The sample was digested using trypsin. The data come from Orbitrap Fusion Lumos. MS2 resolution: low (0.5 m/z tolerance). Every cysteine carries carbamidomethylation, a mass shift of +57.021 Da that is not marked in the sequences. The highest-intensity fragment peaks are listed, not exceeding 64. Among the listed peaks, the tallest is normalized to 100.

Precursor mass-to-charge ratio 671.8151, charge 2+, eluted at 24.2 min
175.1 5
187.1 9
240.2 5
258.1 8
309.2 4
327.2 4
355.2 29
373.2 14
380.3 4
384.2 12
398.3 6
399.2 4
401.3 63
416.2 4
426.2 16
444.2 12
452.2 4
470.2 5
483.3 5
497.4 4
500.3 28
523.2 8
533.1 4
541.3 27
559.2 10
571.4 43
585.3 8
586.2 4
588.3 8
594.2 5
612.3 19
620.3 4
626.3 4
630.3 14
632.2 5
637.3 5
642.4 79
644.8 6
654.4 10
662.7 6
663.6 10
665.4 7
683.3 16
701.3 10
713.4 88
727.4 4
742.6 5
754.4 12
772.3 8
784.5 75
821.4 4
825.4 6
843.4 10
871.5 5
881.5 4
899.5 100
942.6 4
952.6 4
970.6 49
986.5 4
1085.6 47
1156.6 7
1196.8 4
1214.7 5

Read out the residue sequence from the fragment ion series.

The precursor at m/z 671.8151 with charge 2+ has a neutral mass of 1341.616 Da.

The y ladder begins at 19.018 (water plus a proton) and is read from the C-terminus:
y1 175.1: +156.1 = R
y3 401.3: +226.2 = a gap, perhaps E + P, or L/I + L/I
y4 500.3: +99.0 = V
y5 571.4: +71.1 = A
y6 642.4: +71.0 = A
y7 713.4: +71.0 = A
y8 784.5: +71.1 = A
y9 899.5: +115.0 = D
y10 970.6: +71.1 = A
y11 1085.6: +115.0 = D
y12 1156.6: +71.0 = A
Between the last y ion and the whole peptide (MH+): 186.0 = a gap, perhaps W, or A + D, or E + G, or S + V

Beginning at a proton (1.007), read the b ions from the N-terminus:
b ion 187.1: +186.1 = a gap, perhaps W, or A + D, or E + G, or S + V
b ion 258.1: +71.0 = A
b ion 373.2: +115.1 = D
b ion 444.2: +71.0 = A
b ion 559.2: +115.0 = D
b ion 630.3: +71.1 = A
b ion 701.3: +71.0 = A
b ion 772.3: +71.0 = A
b ion 843.4: +71.1 = A
b ion 942.6: +99.2 = V
Subtracting water and the last b ion from MH+: 382.0 = a gap, not read here

That gives (186.1 Da)ADADAAAAV(226.2 Da)R; these steps do not settle the rest.

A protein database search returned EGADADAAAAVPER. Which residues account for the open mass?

186.1: EG, 186.064 by calculation
226.2: PE, 226.095 by calculation
Peptide mass: 1341.616 Da (calculated).

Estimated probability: 99%
Interpreted peaks:
175.1 → y1
187.1 → b2
240.2 → b3-H2O
258.1 → b3
355.2 → b4-H2O
373.2 → b4
384.2 → y3-NH3
401.3 → y3
416.2 → a5
426.2 → b5-H2O
444.2 → b5
483.3 → y4-NH3
500.3 → y4
541.3 → b6-H2O
559.2 → b6
571.4 → y5
612.3 → b7-H2O
630.3 → b7
642.4 → y6
683.3 → b8-H2O
701.3 → b8
713.4 → y7
754.4 → b9-H2O
772.3 → b9
784.5 → y8
825.4 → b10-H2O
843.4 → b10
881.5 → y9-H2O
899.5 → y9
942.6 → b11
952.6 → y10-H2O
970.6 → y10
1085.6 → y11
1156.6 → y12